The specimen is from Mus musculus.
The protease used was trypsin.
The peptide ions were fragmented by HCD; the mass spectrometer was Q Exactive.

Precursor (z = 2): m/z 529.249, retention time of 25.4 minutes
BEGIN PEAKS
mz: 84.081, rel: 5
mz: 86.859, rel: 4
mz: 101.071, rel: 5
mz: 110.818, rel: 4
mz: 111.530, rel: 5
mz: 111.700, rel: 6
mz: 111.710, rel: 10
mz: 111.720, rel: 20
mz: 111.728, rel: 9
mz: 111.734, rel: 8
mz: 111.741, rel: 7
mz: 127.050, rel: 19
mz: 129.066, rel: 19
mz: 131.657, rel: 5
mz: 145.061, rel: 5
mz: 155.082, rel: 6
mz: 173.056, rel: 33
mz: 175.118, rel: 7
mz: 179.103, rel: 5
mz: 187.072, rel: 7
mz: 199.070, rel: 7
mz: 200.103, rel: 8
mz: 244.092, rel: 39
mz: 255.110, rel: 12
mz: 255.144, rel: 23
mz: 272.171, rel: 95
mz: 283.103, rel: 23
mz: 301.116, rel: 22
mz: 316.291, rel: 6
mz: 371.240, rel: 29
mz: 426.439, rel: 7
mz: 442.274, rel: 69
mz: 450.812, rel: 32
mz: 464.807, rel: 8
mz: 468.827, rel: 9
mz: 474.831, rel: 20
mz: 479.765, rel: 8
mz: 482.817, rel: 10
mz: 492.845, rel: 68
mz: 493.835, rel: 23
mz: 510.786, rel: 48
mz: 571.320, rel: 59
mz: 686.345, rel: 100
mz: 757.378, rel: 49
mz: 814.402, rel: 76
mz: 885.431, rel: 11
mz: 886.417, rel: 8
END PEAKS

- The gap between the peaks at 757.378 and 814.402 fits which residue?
  A gap of 57.024 fits glycine (G), residue mass 57.021.

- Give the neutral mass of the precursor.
  1056.483 Da [(m/z − 1.00728) × 2].

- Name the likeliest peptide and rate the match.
  1. GDAGADEAVPR - 99%

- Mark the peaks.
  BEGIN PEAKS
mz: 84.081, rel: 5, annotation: unassigned
mz: 86.859, rel: 4, annotation: unassigned
mz: 101.071, rel: 5, annotation: int. AG-CO
mz: 110.818, rel: 4, annotation: unassigned
mz: 111.530, rel: 5, annotation: unassigned
mz: 111.700, rel: 6, annotation: unassigned
mz: 111.710, rel: 10, annotation: unassigned
mz: 111.720, rel: 20, annotation: unassigned
mz: 111.728, rel: 9, annotation: unassigned
mz: 111.734, rel: 8, annotation: unassigned
mz: 111.741, rel: 7, annotation: unassigned
mz: 127.050, rel: 19, annotation: unassigned
mz: 129.066, rel: 19, annotation: int. AG
mz: 131.657, rel: 5, annotation: unassigned
mz: 145.061, rel: 5, annotation: a2
mz: 155.082, rel: 6, annotation: unassigned
mz: 173.056, rel: 33, annotation: b2
mz: 175.118, rel: 7, annotation: y1
mz: 179.103, rel: 5, annotation: unassigned
mz: 187.072, rel: 7, annotation: int. DA
mz: 199.070, rel: 7, annotation: unassigned
mz: 200.103, rel: 8, annotation: int. AGA
mz: 244.092, rel: 39, annotation: b3
mz: 255.110, rel: 12, annotation: unassigned
mz: 255.144, rel: 23, annotation: y2-NH3
mz: 272.171, rel: 95, annotation: y2
mz: 283.103, rel: 23, annotation: b4-H2O
mz: 301.116, rel: 22, annotation: b4
mz: 316.291, rel: 6, annotation: unassigned
mz: 371.240, rel: 29, annotation: y3
mz: 426.439, rel: 7, annotation: unassigned
mz: 442.274, rel: 69, annotation: y4
mz: 450.812, rel: 32, annotation: unassigned
mz: 464.807, rel: 8, annotation: unassigned
mz: 468.827, rel: 9, annotation: unassigned
mz: 474.831, rel: 20, annotation: unassigned
mz: 479.765, rel: 8, annotation: unassigned
mz: 482.817, rel: 10, annotation: unassigned
mz: 492.845, rel: 68, annotation: unassigned
mz: 493.835, rel: 23, annotation: unassigned
mz: 510.786, rel: 48, annotation: unassigned
mz: 571.320, rel: 59, annotation: y5
mz: 686.345, rel: 100, annotation: y6
mz: 757.378, rel: 49, annotation: y7
mz: 814.402, rel: 76, annotation: y8
mz: 885.431, rel: 11, annotation: y9
mz: 886.417, rel: 8, annotation: unassigned
END PEAKS

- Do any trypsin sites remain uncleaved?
  No.

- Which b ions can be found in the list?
  b2, b3 and b4.

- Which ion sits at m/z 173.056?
  mz=173.056; ion=b2; description=the first 2 residues (GD), charge 1+